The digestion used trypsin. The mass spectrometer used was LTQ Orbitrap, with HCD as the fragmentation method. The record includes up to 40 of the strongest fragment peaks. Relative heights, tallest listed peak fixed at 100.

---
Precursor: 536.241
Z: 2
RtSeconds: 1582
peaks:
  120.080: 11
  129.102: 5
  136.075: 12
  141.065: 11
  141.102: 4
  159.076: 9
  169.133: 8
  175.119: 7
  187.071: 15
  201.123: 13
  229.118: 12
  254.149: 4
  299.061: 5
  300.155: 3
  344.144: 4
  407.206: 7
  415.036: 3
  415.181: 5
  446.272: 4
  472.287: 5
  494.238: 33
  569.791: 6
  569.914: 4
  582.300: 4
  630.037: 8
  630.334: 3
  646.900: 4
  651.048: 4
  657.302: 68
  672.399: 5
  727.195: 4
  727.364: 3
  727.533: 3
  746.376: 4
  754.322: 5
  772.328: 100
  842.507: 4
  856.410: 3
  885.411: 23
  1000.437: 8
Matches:
#1 ADIDYATM[Oxidation]R - 99%
Mods: oxidation on M8; Theoretical neutral mass: 1070.4703 Da; Bond coverage: 6 of 8; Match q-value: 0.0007; Precursor neutral mass: 1070.467 Da
Peak annotations:
y6: 772.328
y5: 657.302
y4: 494.238
y7: 885.411
b2: 187.071
DI-28 internal: 201.123
DI internal: 229.118
immonium Y: 136.075
a2: 159.076
y8: 1000.437
y1: 175.119
b4: 415.181
y6-18: 754.322
DID internal: 344.144
b3: 300.155